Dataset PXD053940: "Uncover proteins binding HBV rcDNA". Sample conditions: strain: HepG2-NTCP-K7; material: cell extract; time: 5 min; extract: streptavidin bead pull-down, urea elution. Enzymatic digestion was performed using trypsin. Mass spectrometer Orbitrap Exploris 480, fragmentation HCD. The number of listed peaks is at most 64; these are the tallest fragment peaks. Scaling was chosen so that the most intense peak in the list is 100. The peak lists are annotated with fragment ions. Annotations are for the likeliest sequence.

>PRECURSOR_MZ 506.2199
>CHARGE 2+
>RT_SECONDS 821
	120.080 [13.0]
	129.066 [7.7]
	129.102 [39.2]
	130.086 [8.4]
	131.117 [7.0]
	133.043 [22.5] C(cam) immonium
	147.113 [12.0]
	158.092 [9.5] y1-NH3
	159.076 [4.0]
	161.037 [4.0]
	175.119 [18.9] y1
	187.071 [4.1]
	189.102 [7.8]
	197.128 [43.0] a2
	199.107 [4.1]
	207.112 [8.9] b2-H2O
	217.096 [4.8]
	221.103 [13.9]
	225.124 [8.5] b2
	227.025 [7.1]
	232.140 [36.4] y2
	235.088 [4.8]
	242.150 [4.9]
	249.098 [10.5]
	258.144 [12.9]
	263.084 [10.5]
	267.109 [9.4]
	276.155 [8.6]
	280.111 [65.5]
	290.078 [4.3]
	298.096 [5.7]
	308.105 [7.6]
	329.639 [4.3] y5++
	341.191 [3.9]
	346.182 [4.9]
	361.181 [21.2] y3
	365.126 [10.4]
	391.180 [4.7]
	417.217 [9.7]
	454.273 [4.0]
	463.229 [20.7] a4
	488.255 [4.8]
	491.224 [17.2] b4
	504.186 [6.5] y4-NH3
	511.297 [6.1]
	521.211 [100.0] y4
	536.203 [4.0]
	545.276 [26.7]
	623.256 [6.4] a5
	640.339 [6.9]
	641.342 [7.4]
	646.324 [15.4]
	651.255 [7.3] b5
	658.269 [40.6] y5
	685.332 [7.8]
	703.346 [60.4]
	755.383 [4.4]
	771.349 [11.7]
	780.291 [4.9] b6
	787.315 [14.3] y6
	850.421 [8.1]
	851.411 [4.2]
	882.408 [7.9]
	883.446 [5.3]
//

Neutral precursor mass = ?
The calculation (m/z − 1.00728) × 2 returns 1010.425 Da.

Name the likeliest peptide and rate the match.
(pyro)-QIEHC(cam)EGR (confidence 99%)

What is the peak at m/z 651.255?
m/z 651.255: b5, the first 5 residues (QIEHC), charge 1+.

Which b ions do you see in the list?
b2, b4, b5 and b6.

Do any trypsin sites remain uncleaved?
No site was missed.